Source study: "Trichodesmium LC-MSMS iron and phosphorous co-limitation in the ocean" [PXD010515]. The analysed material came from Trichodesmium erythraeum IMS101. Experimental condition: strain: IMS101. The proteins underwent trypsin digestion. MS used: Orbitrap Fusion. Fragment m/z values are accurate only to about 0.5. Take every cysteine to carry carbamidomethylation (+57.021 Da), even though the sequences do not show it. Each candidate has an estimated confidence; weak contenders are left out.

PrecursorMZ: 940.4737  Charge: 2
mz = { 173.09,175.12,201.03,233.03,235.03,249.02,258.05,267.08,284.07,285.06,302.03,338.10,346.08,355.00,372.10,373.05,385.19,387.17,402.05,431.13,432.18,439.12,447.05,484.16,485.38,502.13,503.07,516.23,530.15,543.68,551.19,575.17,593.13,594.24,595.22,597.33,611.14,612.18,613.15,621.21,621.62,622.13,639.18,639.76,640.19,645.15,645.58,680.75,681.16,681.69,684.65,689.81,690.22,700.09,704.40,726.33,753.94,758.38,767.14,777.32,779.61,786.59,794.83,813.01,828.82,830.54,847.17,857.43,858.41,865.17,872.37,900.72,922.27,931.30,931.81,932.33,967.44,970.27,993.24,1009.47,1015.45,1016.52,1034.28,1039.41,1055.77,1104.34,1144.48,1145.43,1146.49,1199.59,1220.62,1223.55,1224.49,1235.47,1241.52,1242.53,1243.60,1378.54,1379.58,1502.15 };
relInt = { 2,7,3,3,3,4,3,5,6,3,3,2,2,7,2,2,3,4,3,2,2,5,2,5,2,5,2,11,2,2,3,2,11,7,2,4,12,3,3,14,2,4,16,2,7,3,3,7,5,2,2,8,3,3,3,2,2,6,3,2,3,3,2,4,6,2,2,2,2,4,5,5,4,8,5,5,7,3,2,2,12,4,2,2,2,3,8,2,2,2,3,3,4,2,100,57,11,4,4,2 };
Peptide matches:
* EATAEHPEGTVIEELVR [99%]
Modifications: none | Formula: C80H130N22O30 | Theoretical neutral mass: 1878.9323 Da | Error: +0.3 ppm | Matched intensity: 56% | Protein: Protein GrpE (grpE, Q114R5) | Protein positions: 192-208 | Stretches of unproven order: E1-A2, A4-E5, L15-V16
Assigned peaks:
* 175.12 = y1
* 387.17 = y3
* 516.23 = y4
* 758.38 = y6
* 857.43 = y7
* 1015.45 = y9
* 1144.48 = y10
* 1241.52 = y11
* 689.81 = y12^2
* 201.03 = b2
* 302.03 = b3
* 502.13 = b5
* 639.18 = b6
* 922.27 = b9
* 1235.47 = b12
* 1223.55 = y11-H2O
* 284.07 = b3-H2O
* 355.00 = b4-H2O
* 484.16 = b5-H2O
* 621.21 = b6-H2O
* 1104.34 = b11-H2O
* 173.09 = a2
* 611.14 = a6
* 503.07 = b5 isotope
* 1016.52 = y9 isotope
* 1145.43 = y10 isotope
* 1242.53 = y11 isotope